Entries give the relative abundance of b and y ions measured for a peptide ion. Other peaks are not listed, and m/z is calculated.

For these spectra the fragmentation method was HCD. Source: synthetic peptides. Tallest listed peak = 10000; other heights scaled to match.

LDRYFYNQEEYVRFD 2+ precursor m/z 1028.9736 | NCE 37
229.118 3684 = b2
281.113 3684 = y2
385.219 6055 = b3
437.214 3420 = y3
536.283 2106 = y4
548.283 2368 = b4
679.804 1316 = b10^2
695.351 2896 = b5
699.346 4473 = y5
828.389 5264 = y6
858.414 3684 = b6
888.921 6577 = b13^2
914.918 10000 = y13^2
957.431 3157 = y7
972.457 5527 = b7
1085.490 3420 = y8
1100.516 2106 = b8
1199.533 5527 = y9
1229.559 3157 = b9
1358.601 6841 = b10
1362.596 6313 = y10
1509.664 5000 = y11
1672.728 2896 = y12

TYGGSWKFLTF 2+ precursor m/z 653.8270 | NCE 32
166.086 9702 = y1
265.118 7998 = b2
267.134 10000 = y2
322.140 1899 = b3
379.161 400 = b4
390.687 200 = b7^2
464.222 200 = b8^2
466.193 400 = b5
527.286 300 = y4
571.287 200 = b10^2
652.273 500 = b6
655.381 3000 = y5
780.367 1300 = b7
841.461 1400 = y6
927.436 3799 = b8
985.514 1000 = y8
1040.520 3501 = b9
1042.536 7500 = y9
1141.568 700 = b10
1205.599 200 = y10

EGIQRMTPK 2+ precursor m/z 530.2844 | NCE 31
147.113 1300 = y1
187.071 700 = b2
244.166 10000 = y2
300.155 100 = b3
345.213 800 = y3
380.710 100 = y6^2
408.705 200 = b7^2
437.252 600 = y7^2
465.763 2300 = y8^2
476.254 200 = y4
584.315 800 = b5
632.355 700 = y5
715.356 900 = b6
760.413 1600 = y6
816.403 7900 = b7
873.497 300 = y7
913.456 500 = b8
930.519 500 = y8

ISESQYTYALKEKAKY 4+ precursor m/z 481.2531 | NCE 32
182.081 3301 = y1
201.123 2600 = b2
310.176 2600 = y2
330.166 700 = b3
371.882 500 = y9^3
381.213 1100 = y3
383.727 1300 = y6^2
405.564 400 = y10^3
417.198 1500 = b4
440.269 2500 = y7^2
459.919 400 = y11^3
475.787 6602 = y8^2
509.308 1100 = y4
514.600 200 = b13^3
531.615 300 = y13^3
545.257 2300 = b5
557.319 10000 = y9^2
580.977 400 = b15^3
607.843 8599 = y10^2
638.351 2100 = y5
689.374 5898 = y11^2
708.320 700 = b6
753.404 800 = y12^2
766.446 2700 = y6
771.396 300 = b13^2
796.920 5000 = y13^2
879.530 1500 = y7
950.567 1801 = y8
1113.630 500 = y9
1214.678 300 = y10

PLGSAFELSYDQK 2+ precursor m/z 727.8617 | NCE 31
147.113 1500 = y1
211.144 6401 = b2
268.166 2800 = b3
275.171 2900 = y2
355.198 2000 = b4
390.198 2100 = y3
426.235 1200 = b5
553.262 1700 = y4
573.303 1100 = b6
594.283 200 = y10^2
640.294 4500 = y5
702.346 1100 = b7
753.378 2800 = y6
815.430 900 = b8
882.420 2500 = y7
902.462 500 = b9
1029.489 4099 = y8
1065.525 300 = b10
1100.526 2100 = y9
1180.552 1000 = b11
1187.558 1500 = y10
1244.579 10000 = y11
1308.611 300 = b12
1357.663 2600 = y12

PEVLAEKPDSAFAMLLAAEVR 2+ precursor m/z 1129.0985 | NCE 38
175.119 1500 = y1
227.103 9902 = b2
274.187 2200 = y2
326.171 10000 = b3
403.230 400 = y3
439.255 2000 = b4
474.267 400 = y4
510.292 1100 = b5
545.304 800 = y5
639.335 900 = b6
658.388 500 = y6
767.430 400 = b7
771.472 500 = y7
809.935 200 = y15^2
902.513 800 = y8
973.550 700 = y9
1120.618 1000 = y10
1191.655 500 = y11
1278.688 3501 = y12
1393.714 500 = y13
1490.767 7300 = y14
1618.862 600 = y15
1747.905 200 = y16

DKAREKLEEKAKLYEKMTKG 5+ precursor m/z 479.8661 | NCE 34
204.134 7632 = y2
244.129 1578 = b2
282.662 1842 = y5^2
305.182 6313 = y3
315.166 1053 = b3
364.706 1578 = b6^2
421.248 1842 = b7^2
432.916 1316 = y11^3
436.222 10000 = y4
475.931 1316 = y12^3
476.272 7368 = b12^3
485.769 4473 = b8^2
513.967 1578 = b13^3
549.305 4211 = y9^2
550.291 3684 = b9^2
564.317 5000 = y5
568.321 1578 = b14^3
584.823 3157 = y10^2
611.335 3684 = b15^3
614.338 3157 = b10^2
648.871 1316 = y11^2
649.857 2896 = b11^2
654.034 1842 = b16^3
693.360 3948 = y6
728.405 1578 = b6
856.423 2368 = y7

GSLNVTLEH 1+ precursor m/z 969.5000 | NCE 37
145.061 300 = b2
156.077 10000 = y1
258.145 700 = b3
285.119 2200 = y2
372.188 1899 = b4
398.203 1300 = y3
471.256 1100 = b5
499.251 1300 = y4
572.304 600 = b6
598.320 200 = y5

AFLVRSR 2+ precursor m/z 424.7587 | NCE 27
175.119 3608 = y1
219.113 10000 = b2
259.164 825 = y4^2
262.151 2166 = y2
315.706 3608 = y5^2
332.197 2886 = b3
389.240 4741 = y6^2
418.252 1237 = y3
431.265 412 = b4
517.320 2268 = y4
587.366 928 = b5
630.405 2783 = y5
674.398 1340 = b6
777.473 206 = y6

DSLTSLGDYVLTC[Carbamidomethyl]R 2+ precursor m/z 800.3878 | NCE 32
175.119 1100 = y1
203.066 900 = b2
316.150 800 = b3
335.150 700 = y2
417.198 1400 = b4
436.197 1500 = y3
548.776 100 = y9^2
549.281 2300 = y4
617.314 200 = b6
648.350 1200 = y5
811.413 3501 = y6
926.440 1801 = y7
983.461 10000 = y8
1096.546 3301 = y9
1183.578 5000 = y10
1284.625 4600 = y11

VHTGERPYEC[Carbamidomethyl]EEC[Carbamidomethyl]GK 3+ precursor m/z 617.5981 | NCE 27
147.113 200 = y1
204.134 300 = y2
237.135 3000 = b2
338.182 400 = b3
364.165 400 = y3
493.208 100 = y4
664.274 200 = y10^2
744.315 200 = b12^2
757.306 1600 = y12^2
782.281 200 = y6
807.830 10000 = y13^2
852.841 100 = b14^2
876.359 300 = y14^2
1171.439 100 = y9

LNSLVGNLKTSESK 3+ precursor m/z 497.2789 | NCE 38
147.113 4099 = y1
228.134 5200 = b2
234.145 7998 = y2
315.166 4700 = b3
340.185 500 = y6^2
450.219 2700 = y4
453.748 600 = y8^2
482.259 3899 = y9^2
531.793 4199 = y10^2
551.267 6899 = y5
588.335 600 = y11^2
679.362 5698 = y6
792.446 2500 = y7
906.489 1600 = y8
963.511 10000 = y9
1062.579 4900 = y10

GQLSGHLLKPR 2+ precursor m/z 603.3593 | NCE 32
175.119 2200 = y1
186.087 10000 = b2
272.172 6299 = y2
299.171 1500 = b3
382.250 2000 = y6^2
386.203 600 = b4
400.267 3501 = y3
410.761 1600 = y7^2
454.277 4700 = y8^2
510.819 5601 = y9^2
513.351 4500 = y4
580.284 1500 = b6
626.435 4500 = y5
693.368 2200 = b7
763.494 2400 = y6
806.452 2500 = b8
820.515 4800 = y7
907.547 9399 = y8
934.547 900 = b9
1020.631 5200 = y9